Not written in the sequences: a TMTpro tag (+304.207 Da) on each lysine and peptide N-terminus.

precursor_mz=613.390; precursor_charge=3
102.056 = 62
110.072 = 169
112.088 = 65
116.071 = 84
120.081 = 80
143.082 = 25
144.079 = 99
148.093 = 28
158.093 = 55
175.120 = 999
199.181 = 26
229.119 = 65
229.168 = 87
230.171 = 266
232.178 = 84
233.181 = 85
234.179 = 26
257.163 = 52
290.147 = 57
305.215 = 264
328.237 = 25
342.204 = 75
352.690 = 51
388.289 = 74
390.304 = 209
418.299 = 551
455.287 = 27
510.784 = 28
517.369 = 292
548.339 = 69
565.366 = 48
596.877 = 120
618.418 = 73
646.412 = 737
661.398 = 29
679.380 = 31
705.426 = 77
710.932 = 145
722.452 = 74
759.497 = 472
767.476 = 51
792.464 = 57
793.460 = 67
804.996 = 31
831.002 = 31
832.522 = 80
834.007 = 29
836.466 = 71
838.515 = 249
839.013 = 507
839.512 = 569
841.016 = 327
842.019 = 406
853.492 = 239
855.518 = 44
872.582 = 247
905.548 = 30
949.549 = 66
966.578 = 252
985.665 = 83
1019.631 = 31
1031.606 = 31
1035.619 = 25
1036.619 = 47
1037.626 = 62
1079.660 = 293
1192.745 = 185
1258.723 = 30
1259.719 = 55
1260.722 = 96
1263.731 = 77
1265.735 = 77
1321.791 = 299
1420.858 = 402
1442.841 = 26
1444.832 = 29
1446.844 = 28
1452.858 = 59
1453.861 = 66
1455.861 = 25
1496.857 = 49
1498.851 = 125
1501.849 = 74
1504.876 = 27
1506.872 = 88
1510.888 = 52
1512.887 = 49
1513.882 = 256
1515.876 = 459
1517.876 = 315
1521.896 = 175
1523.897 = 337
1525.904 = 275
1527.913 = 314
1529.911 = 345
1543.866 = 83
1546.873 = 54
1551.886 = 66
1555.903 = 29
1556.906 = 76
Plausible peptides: {"IVEILLMKDR": "high"}
Elemental formula: C71[13C]14H150N16[15N]4O21S; Intensity explained: 47%; Measured neutral mass: 1837.148 Da; Stretches of unproven order: none
Fragment ions: 175.120 = y1 | 290.147 = y2 | 722.452 = y3 | 853.492 = y4 | 966.578 = y5 | 1079.660 = y6 | 1192.745 = y7 | 596.877 = y7^2 | 1321.791 = y8 | 661.398 = y8^2 | 1420.858 = y9 | 710.932 = y9^2 | 418.299 = b1 | 517.369 = b2 | 646.412 = b3 | 759.497 = b4 | 872.582 = b5 | 985.665 = b6 | 832.522 = b9^2 | 158.093 = y1-NH3 | 705.426 = y3-NH3 | 836.466 = y4-NH3 | 949.549 = y5-NH3 | 390.304 = a1 | 618.418 = a3 | 229.119 = internal-VE | 342.204 = internal-VEI | 455.287 = internal-VEIL | 548.339 = internal-KD | 679.380 = internal-MKD | 792.464 = internal-LMKD | 102.056 = E immonium | 112.088 = R-NH3 immonium | 305.215 = intact tag

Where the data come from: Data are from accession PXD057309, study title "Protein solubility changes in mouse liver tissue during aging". The specimen is from Mus musculus. Liver fractions run on short gels, in-gel trypsin digestion, TMT 18-plex labelling, pooled, basic pH reverse-phase offline fractionation, nano C18 acidic LC-MS/MS (90 min) in data-dependent HCD mode. The sample: run type: fraction series; material: liver; fraction: 22. Digest: trypsin. Which instrument and fragmentation? Orbitrap Exploris 480 and HCD.